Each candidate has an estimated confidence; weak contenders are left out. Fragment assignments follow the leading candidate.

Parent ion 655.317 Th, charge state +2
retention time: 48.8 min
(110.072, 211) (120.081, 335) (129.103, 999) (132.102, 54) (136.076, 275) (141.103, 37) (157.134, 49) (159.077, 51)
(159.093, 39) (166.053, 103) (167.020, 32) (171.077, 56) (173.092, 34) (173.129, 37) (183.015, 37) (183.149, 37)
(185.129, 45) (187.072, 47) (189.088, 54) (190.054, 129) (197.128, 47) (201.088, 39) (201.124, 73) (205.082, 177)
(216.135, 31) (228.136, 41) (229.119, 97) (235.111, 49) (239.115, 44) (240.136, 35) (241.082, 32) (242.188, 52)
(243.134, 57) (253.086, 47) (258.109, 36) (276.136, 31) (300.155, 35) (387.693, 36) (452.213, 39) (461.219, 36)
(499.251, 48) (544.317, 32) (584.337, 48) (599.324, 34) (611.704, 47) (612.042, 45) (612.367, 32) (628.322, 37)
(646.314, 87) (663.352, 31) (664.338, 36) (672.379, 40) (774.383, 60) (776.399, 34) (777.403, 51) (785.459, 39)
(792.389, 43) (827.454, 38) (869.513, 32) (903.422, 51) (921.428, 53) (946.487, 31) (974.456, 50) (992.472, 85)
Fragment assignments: y2 +DA = 205.08, y6 = 646.31, b6 = 664.34, b7 +Q = 792.39, b8 +E = 921.43, b8^2+ = 461.22, b9 +A = 992.47, y2-H2O = 187.07, y3-H2O = 300.16, b5-H2O = 499.25, b7-H2O = 774.38, b7-H2O^2+ = 387.69, b8-H2O = 903.42, b8-H2O^2+ = 452.21, b9-H2O = 974.46, a2 = 189.09, Imm-F = 120.08
Putative peptide: ESKTAFQEALDA, very likely, 90%
Formula: C56H88N14O22
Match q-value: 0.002
Taxon: Homo sapiens
Order taken from the database: E1-F6, D11-A12

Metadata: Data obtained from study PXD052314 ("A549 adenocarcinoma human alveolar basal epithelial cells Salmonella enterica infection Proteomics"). Organisms in this study: Escherichia coli and Homo sapiens. Sample details: strain: A549; material: cells. No digest: the peptides were measured without adding a protease. The mass spectrometer used was Orbitrap Exploris 480, with HCD as the fragmentation method.